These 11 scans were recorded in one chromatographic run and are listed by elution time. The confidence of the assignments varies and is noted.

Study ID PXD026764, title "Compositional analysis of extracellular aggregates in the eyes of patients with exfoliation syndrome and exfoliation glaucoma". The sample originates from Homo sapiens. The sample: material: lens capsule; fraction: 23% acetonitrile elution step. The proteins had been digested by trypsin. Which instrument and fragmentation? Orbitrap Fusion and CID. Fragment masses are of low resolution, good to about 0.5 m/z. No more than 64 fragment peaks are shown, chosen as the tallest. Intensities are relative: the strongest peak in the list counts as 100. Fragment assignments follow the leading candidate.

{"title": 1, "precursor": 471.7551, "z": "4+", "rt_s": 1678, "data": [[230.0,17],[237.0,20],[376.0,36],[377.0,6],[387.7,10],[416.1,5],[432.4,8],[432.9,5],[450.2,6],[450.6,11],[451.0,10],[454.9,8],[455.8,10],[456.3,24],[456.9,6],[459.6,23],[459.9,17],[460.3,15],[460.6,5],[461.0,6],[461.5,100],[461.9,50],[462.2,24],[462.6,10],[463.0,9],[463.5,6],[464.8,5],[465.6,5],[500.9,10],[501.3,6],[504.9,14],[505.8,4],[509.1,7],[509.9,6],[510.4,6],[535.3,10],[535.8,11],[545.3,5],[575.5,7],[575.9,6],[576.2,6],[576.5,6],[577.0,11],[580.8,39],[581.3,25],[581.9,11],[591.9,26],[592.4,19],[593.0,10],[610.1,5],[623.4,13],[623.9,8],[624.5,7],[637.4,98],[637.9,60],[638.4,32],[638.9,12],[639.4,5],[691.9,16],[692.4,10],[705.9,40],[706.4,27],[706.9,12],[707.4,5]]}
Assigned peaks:
| m/z | ion |
|---|---|
| 432.9 | b5^2 |
| 456.3 | y2-NH3 |
| 501.3 | b6^2 |
| 575.5 | y7^2 |
| 581.3 | b7^2 |
| 592.4 | y3-H2O |
| 637.9 | b8^2 |
| 706.4 | b9^2 or y4-NH3 |
Likeliest peptide: (tmt)-YRGQ(deam)EHC(cam)LHPK(tmt) [0.75]; alternatively (tmt)-YRGQEHC(cam)LHPK(tmt) selected as M+1 [0.05]; alternatively (tmt)-YR(cit)GQEHC(cam)LHPK(tmt) [0.05]
Protein match: C-X-C motif chemokine 14 (CXCL14, O95715)

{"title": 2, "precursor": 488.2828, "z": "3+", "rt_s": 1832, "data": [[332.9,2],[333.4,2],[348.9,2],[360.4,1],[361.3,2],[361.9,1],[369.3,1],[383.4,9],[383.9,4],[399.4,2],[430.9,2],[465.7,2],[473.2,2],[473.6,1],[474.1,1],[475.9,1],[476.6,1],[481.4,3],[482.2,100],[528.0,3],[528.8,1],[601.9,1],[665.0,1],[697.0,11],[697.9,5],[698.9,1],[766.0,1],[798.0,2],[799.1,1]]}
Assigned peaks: nothing assigned
Likeliest peptide: unidentified

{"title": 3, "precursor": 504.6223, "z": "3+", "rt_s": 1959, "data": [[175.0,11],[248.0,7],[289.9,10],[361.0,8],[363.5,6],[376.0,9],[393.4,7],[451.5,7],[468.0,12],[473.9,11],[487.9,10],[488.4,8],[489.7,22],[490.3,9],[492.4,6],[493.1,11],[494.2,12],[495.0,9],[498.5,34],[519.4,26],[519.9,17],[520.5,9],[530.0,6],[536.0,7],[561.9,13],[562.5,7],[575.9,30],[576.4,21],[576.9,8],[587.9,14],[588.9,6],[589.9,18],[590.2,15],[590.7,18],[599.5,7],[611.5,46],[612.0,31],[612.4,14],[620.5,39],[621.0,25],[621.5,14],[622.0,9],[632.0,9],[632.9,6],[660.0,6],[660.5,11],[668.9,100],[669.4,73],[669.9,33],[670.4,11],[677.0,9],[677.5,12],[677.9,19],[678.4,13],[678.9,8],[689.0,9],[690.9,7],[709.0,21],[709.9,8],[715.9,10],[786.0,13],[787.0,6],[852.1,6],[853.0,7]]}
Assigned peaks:
| m/z | ion |
|---|---|
| 175.0 | y1 |
| 519.9 | b8^2 |
| 576.4 | b9^2 |
| 612.0 | b10^2 |
| 660.5 | b11-H2O^2 |
| 669.4 | b11^2 |
Likeliest peptide: (tmt)-RVPGSPTNLAN(deam)R [0.95]
Modifications: a TMT 6/10/11-plex tag on the N-terminus and deamidation on N11; Cleavages seen: 4 of 11; Protein match: Basement membrane-specific heparan sulfate proteoglycan core protein (HSPG2, P98160)

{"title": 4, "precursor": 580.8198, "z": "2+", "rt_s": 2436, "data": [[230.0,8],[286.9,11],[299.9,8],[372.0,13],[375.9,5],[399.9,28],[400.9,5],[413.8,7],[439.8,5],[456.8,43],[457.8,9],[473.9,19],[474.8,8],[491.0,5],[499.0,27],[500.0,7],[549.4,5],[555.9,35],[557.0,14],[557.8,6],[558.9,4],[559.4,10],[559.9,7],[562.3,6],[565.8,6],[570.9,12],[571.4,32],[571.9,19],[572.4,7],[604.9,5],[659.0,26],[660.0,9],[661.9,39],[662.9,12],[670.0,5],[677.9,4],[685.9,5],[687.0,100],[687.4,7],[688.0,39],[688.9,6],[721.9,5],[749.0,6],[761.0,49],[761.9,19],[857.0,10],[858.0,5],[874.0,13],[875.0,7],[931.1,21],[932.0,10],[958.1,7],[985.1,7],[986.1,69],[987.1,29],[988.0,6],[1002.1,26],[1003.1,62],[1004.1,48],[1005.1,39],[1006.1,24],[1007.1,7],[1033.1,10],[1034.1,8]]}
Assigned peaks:
| m/z | ion |
|---|---|
| 286.9 | b1 |
| 372.0 | a2 |
| 399.9 | b2 |
| 400.9 | b2 M+1 |
| 456.8 | y4-NH3 |
| 457.8 | y4-NH3 M+1 |
| 473.9 | y4 |
| 474.8 | y4 M+1 |
| 499.0 | b3 |
| 500.0 | b3 M+1 |
| 555.9 | b4 |
| 557.0 | b4 M+1 |
| 571.4 | precursor-H2O^2 |
| 604.9 | y5 |
| 661.9 | y6 |
| 662.9 | y6 M+1 |
| 687.0 | b5 |
| 761.0 | y7 |
| 761.9 | y7 M+1 |
| 857.0 | b7 or y8-NH3 |
| 874.0 | y8 |
| 875.0 | y8 M+1 |
| 986.1 | b8 |
| 987.1 | b8 M+1 |
Likeliest peptide: (tmt)-GIVGMP(ox)GQ(deam)R [0.95]
Modifications: a TMT 6/10/11-plex tag on the N-terminus, oxidation on P6 and deamidation on Q8; Cleavages seen: 6 of 8; Protein match: Collagen alpha-2(V) chain (COL5A2, P05997)

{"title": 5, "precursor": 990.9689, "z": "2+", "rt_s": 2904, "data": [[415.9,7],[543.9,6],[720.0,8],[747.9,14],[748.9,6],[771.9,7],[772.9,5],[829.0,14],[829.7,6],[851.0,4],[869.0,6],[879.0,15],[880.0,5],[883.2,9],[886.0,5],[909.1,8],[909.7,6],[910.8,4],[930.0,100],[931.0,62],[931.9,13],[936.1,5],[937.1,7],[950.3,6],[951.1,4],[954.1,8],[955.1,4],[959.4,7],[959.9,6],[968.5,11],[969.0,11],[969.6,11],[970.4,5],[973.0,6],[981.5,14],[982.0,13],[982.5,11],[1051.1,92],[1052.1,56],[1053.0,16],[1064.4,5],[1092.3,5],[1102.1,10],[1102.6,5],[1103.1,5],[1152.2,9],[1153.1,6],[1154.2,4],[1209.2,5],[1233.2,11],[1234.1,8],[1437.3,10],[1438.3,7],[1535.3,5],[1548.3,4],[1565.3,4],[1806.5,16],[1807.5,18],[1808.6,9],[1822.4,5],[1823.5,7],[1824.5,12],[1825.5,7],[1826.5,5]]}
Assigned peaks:
| m/z | ion |
|---|---|
| 415.9 | b2 |
| 543.9 | b3 |
| 720.0 | a5 |
| 747.9 | b5 |
| 748.9 | b5 M+1 |
| 771.9 | y8 |
| 829.0 | y9 |
| 851.0 | a6 |
| 879.0 | b6 |
| 880.0 | b6 M+1 |
| 930.0 | y10 |
| 931.0 | y10 M+1 |
| 936.1 | b7 |
| 981.5 | precursor-H2O^2 |
| 1051.1 | b8 |
| 1052.1 | b8 M+1 |
| 1102.1 | y12 |
| 1152.2 | b9 |
| 1153.1 | b9 M+1 |
| 1209.2 | b10 |
| 1233.2 | y13 |
| 1234.1 | y13 M+1 |
| 1437.3 | y15 |
| 1438.3 | y15 M+1 |
| 1535.3 | b14 |
| 1548.3 | y16-NH3 |
| 1565.3 | y16 |
| 1806.5 | b17 |
| 1807.5 | b17 M+1 |
Likeliest peptide: (tmt)-GEQGFMGN(deam)TGPTGAVGDR [0.99]
Modifications: a TMT 6/10/11-plex tag on the N-terminus and deamidation on N8; Cleavages seen: 10 of 17; Protein match: Collagen alpha-2(IV) chain (COL4A2, P08572)

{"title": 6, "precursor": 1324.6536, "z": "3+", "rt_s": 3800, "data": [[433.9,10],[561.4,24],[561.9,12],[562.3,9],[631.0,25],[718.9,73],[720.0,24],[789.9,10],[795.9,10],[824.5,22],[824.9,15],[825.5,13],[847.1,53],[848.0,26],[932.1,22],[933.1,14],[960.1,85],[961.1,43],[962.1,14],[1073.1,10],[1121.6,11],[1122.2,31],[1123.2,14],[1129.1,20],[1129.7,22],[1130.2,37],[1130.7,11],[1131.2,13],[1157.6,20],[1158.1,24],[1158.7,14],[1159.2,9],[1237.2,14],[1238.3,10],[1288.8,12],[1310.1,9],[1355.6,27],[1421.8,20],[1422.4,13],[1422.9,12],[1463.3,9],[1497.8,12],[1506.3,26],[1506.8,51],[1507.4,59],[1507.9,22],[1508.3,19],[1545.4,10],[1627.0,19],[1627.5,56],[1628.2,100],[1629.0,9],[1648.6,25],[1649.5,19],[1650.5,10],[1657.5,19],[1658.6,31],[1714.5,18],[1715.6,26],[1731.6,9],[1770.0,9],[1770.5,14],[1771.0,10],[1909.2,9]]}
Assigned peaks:
| m/z | ion |
|---|---|
| 433.9 | b2 |
| 561.4 | y7^2 |
| 631.0 | y3 |
| 718.9 | b5 |
| 720.0 | b5 M+1 |
| 789.9 | b6 |
| 824.5 | y12^2 |
| 847.1 | y5 or b7 |
| 932.1 | a8 |
| 960.1 | b8 |
| 961.1 | b8 M+1 |
| 1073.1 | b9 |
| 1122.2 | y7 |
| 1123.2 | y7 M+1 |
| 1129.7 | y19^2 |
| 1130.2 | b10 |
| 1158.1 | y20^2 |
| 1237.2 | y8 |
| 1238.3 | y8 M+1 |
| 1421.8 | y25^2 |
| 1506.8 | y27^2 |
| 1627.5 | y30^2 |
| 1648.6 | y12 |
| 1649.5 | y12 M+1 |
| 1657.5 | b15 |
| 1714.5 | b16 |
| 1731.6 | y13-H2O |
| 1770.0 | y33^2 |
Likeliest peptide: (tmt)-GFP(ox)GDAGLP(ox)GPP(ox)GFLGP(ox)P(ox)GPAGTP(ox)GQIDC(cam)DTDVK(tmt)R [0.15]; alternatively (tmt)-GFP(ox)GDAGLP(ox)GPP(ox)GFLGPP(ox)GP(ox)AGTP(ox)GQIDC(cam)DTDVK(tmt)R [0.15]
The site of the modification is ambiguous.

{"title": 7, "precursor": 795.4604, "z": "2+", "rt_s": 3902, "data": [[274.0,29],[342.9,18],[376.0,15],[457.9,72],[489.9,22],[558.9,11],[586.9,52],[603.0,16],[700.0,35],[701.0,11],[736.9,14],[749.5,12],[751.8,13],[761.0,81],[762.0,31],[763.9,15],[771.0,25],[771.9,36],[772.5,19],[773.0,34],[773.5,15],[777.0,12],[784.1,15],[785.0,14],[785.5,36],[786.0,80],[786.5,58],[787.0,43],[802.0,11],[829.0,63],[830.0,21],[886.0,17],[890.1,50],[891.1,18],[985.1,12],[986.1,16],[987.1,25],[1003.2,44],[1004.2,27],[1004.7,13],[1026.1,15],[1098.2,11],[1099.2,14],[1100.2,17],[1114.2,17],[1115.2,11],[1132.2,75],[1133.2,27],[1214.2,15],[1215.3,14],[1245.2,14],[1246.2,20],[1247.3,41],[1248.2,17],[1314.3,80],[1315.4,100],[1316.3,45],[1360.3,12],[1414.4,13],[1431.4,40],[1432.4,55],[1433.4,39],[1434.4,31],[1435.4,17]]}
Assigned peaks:
| m/z | ion |
|---|---|
| 342.9 | b1 |
| 376.0 | y1 |
| 457.9 | b2 |
| 489.9 | y2 |
| 558.9 | a3 |
| 586.9 | b3 |
| 603.0 | y3 |
| 700.0 | b4 |
| 701.0 | b4 M+1 |
| 761.0 | y5 |
| 762.0 | y5 M+1 |
| 786.0 | precursor-H2O^2 |
| 829.0 | b5 |
| 830.0 | b5 M+1 |
| 886.0 | b6 |
| 890.1 | y6 |
| 891.1 | y6 M+1 |
| 987.1 | b7 |
| 1003.2 | y7 |
| 1004.2 | y7 M+1 |
| 1100.2 | b8 |
| 1132.2 | y8 |
| 1133.2 | y8 M+1 |
| 1214.2 | b9 |
| 1215.3 | b9 M+1 |
| 1247.3 | y9 |
| 1248.2 | y9 M+1 |
Likeliest peptide: (tmt)-LN(deam)EIEGTLNK(tmt) [0.98]
Modifications: a TMT 6/10/11-plex tag on the N-terminus, deamidation on N2 and a TMT 6/10/11-plex tag on K10; Cleavages seen: 9 of 9; Protein match: Laminin subunit gamma-1 (LAMC1, P11047)

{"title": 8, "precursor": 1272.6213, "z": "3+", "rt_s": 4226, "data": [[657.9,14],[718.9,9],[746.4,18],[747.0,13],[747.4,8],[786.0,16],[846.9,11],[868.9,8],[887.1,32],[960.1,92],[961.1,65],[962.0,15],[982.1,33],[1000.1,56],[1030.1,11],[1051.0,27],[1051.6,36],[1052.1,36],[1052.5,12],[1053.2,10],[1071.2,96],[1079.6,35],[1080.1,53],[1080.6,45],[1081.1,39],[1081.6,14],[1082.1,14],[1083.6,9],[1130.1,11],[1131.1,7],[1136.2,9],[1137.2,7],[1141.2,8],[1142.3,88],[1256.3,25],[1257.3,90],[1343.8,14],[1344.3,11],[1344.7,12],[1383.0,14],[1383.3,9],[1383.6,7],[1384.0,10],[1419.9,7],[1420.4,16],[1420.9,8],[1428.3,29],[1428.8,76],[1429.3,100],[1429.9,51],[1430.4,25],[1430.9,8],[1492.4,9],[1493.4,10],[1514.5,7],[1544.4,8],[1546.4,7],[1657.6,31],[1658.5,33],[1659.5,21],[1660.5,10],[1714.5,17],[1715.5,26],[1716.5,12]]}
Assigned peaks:
| m/z | ion |
|---|---|
| 718.9 | b5 |
| 846.9 | b7 |
| 960.1 | b8 |
| 961.1 | b8 M+1 |
| 982.1 | b19-H2O^2 |
| 1051.6 | y18^2 |
| 1080.1 | y19^2 |
| 1083.6 | b21^2 |
| 1130.1 | b10 |
| 1131.1 | b10 M+1 |
| 1136.2 | y20^2 |
| 1343.8 | y24^2 |
| 1428.8 | y26^2 |
| 1492.4 | y11 |
| 1493.4 | y11 M+1 |
| 1544.4 | b14 |
| 1657.6 | b15 |
| 1658.5 | b15 M+1 |
| 1714.5 | b16 |
Likeliest peptide: (tmt)-GFP(ox)GDAGLP(ox)GPP(ox)GFLGPP(ox)GP(ox)AGTP(ox)GQIDC(cam)DTDVK(tmt) [0.15]; alternatively (tmt)-GFP(ox)GDAGLP(ox)GPP(ox)GFLGP(ox)P(ox)GPAGTP(ox)GQIDC(cam)DTDVK(tmt) [0.15]
The site of the modification is ambiguous.

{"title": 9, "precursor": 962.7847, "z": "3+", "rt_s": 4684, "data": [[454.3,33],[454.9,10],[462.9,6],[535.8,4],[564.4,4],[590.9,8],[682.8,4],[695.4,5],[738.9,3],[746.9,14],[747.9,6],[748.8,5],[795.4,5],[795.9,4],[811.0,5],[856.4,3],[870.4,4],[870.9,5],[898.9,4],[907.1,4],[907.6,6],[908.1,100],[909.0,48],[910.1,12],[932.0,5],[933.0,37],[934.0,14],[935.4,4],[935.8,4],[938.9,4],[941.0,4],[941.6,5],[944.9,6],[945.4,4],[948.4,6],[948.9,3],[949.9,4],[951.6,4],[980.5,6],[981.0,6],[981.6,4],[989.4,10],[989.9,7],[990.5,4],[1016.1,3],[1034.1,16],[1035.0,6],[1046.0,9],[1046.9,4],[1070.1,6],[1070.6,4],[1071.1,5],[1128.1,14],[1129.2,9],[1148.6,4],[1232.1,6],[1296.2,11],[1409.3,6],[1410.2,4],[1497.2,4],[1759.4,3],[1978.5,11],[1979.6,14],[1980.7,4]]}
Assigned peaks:
| m/z | ion |
|---|---|
| 454.3 | y6^2 |
| 462.9 | y2 |
| 564.4 | y8^2 |
| 590.9 | y3 |
| 695.4 | y10^2 |
| 738.9 | y11^2 |
| 746.9 | b4 |
| 747.9 | b4 M+1 |
| 795.4 | y12^2 |
| 811.0 | y5 |
| 908.1 | y6 or b13^2 |
| 933.0 | b5 |
| 934.0 | b5 M+1 |
| 989.4 | b14^2 |
| 1016.1 | b6-H2O |
| 1034.1 | b6 |
| 1035.0 | b6 M+1 |
| 1070.1 | y16^2 |
| 1128.1 | y8 |
| 1129.2 | y8 M+1 |
| 1296.2 | b8 |
| 1409.3 | b9 |
| 1410.2 | b9 M+1 |
| 1978.5 | b14 |
| 1979.6 | b14 M+1 |
Likeliest peptide: (tmt)-N(deam)EC(cam)LWTDM(ox)LSN(deam)FGYPGYQSK(tmt) [0.90]
Modifications: a TMT 6/10/11-plex tag on the N-terminus, deamidation on N1, carbamidomethylation on C3, oxidation on M8, deamidation on N11 and a TMT 6/10/11-plex tag on K20; Cleavages seen: 11 of 19; Protein match: Metalloproteinase inhibitor 3 (TIMP3, P35625)

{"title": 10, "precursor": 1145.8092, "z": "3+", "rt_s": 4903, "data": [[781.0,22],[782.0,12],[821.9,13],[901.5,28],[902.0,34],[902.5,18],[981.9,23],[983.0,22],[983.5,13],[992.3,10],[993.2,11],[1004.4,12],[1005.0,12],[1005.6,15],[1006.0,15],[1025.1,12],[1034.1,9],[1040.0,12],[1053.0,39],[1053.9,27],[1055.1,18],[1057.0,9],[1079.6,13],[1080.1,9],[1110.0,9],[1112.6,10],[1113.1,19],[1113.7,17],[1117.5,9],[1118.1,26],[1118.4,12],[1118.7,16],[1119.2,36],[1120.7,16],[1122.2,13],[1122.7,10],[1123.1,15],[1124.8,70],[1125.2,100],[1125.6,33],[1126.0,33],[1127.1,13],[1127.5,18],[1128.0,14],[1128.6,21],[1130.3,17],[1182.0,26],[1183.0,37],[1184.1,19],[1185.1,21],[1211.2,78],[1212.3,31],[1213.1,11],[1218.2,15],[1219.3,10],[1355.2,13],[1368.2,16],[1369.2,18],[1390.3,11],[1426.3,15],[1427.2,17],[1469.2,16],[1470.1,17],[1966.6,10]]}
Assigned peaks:
| m/z | ion |
|---|---|
| 781.0 | b4 |
| 782.0 | b4 M+1 |
| 821.9 | y6 |
| 902.0 | b14^2 |
| 981.9 | y7 |
| 983.5 | b15^2 |
| 1004.4 | y15^2 |
| 1034.1 | b16^2 |
| 1040.0 | y16^2 |
| 1053.0 | y8 |
| 1053.9 | y8 M+1 |
| 1125.6 | y18^2 |
| 1182.0 | y9 |
| 1355.2 | b21-H2O^2 |
| 1368.2 | y10 |
| 1427.2 | b11 |
| 1469.2 | y11 |
| 1470.1 | y11 M+1 |
Likeliest peptide: (tmt)-QFLYGGC(cam)EGN(deam)ANNFYTWEAC(cam)DDAC(cam)WR selected as M+1 [0.30]; alternatively (tmt)-QFLYGGC(cam)EGNAN(deam)NFYTWEAC(cam)DDAC(cam)WR selected as M+1 [0.10]

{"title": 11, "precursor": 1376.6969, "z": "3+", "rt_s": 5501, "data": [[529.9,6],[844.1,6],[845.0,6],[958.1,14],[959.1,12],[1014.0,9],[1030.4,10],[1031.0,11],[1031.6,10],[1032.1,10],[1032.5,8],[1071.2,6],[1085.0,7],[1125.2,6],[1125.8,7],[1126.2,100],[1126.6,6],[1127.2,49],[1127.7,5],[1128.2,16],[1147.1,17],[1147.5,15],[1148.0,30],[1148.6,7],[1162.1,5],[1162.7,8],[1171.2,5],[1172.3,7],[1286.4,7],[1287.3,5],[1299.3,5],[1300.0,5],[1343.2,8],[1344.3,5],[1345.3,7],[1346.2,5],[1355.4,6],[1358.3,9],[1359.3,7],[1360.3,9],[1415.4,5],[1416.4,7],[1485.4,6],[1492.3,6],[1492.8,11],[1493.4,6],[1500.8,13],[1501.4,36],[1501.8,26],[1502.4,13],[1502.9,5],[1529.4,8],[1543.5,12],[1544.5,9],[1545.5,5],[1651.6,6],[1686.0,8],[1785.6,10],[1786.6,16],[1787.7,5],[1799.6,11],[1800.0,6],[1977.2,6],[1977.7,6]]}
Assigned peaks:
| m/z | ion |
|---|---|
| 529.9 | y4 |
| 844.1 | y7 |
| 958.1 | y8 |
| 1071.2 | y9 |
| 1125.2 | y19^2 |
| 1126.2 | b8 |
| 1171.2 | b18^2 |
| 1172.3 | y10 |
| 1286.4 | y11 |
| 1287.3 | y11 M+1 |
| 1358.3 | a10 |
| 1415.4 | y12 |
| 1501.4 | y25^2 |
| 1543.5 | y13 |
| 1544.5 | y13 M+1 |
| 1785.6 | y15 |
| 1799.6 | b29^2 |
Likeliest peptide: (tmt)-ILDVNDNIPYM(ox)EQSSYTIEIQENTLNSNLLEIR selected as M+1 [0.55]; alternatively (tmt)-ILDVNDNIP(ox)YMEQSSYTIEIQENTLNSNLLEIR selected as M+1 [0.30]
The site of the modification is ambiguous.
Protein match: Desmoglein-1 (DSG1, Q02413)